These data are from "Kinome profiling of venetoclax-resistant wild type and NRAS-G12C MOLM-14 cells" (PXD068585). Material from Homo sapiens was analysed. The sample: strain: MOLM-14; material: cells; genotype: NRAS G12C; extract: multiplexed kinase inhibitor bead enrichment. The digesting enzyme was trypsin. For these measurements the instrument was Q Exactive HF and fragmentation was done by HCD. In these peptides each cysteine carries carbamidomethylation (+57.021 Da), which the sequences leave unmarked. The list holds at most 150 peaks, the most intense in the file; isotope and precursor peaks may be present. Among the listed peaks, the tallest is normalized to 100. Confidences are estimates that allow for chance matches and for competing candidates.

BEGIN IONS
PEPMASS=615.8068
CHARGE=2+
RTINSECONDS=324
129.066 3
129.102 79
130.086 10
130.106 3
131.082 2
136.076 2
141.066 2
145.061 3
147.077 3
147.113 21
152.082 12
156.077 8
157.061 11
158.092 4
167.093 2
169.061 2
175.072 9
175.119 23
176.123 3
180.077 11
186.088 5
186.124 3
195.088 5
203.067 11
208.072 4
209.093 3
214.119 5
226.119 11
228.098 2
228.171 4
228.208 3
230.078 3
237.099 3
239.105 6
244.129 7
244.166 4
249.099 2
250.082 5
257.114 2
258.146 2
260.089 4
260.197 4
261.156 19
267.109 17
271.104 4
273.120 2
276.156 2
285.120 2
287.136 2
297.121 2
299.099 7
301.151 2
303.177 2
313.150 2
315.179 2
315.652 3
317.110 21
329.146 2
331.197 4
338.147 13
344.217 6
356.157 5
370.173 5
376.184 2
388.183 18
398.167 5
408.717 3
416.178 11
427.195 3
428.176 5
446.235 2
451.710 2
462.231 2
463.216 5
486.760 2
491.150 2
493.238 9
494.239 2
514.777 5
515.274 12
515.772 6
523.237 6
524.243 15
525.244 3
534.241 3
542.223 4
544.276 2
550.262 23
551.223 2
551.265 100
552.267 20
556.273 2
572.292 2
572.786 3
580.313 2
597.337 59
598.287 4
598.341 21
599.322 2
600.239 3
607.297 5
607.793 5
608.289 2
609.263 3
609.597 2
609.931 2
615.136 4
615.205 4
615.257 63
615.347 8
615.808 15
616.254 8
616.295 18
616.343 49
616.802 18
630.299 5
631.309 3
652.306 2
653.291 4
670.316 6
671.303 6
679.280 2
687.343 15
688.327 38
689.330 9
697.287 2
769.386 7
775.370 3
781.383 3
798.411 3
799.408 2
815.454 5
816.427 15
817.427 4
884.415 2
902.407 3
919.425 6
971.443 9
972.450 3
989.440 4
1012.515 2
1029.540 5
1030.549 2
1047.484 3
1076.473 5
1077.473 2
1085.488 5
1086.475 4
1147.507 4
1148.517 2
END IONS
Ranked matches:
1. SDGGVKPQSNNK [99%]
Modifications: none; Precursor error: -0.8 ppm; Explained intensity: 25%; Backbone bonds with an ion: 9 of 11; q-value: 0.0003; Protein match: Isoform 9 of Calcium/calmodulin-dependent protein kinase type II subunit gamma (CAMK2G, Q13555-9); Position in protein: 325-336; Order taken from the database: P7-Q8, S9-N10
Interpreted peaks:
129.10	y1-H2O
130.09	y1-NH3
130.11	y1-H2O iso1
147.11	y1
175.07	a2
203.07	b2
244.13	y2-NH3
260.09	b3
261.16	y2
299.10	b4-H2O
317.11	b4
388.18	a5
398.17	b5-H2O
416.18	b5
462.23	y4
514.78	y10++
534.24	b11-NH3++
544.28	b6
572.29	y11++
607.30	precursor-NH3++
607.79	precursor-NH3++ iso1
608.29	precursor-NH3++ iso2
615.81	precursor++
670.32	y6-NH3
687.34	y6
769.39	b8
798.41	y7-NH3
799.41	y7-NH3 iso1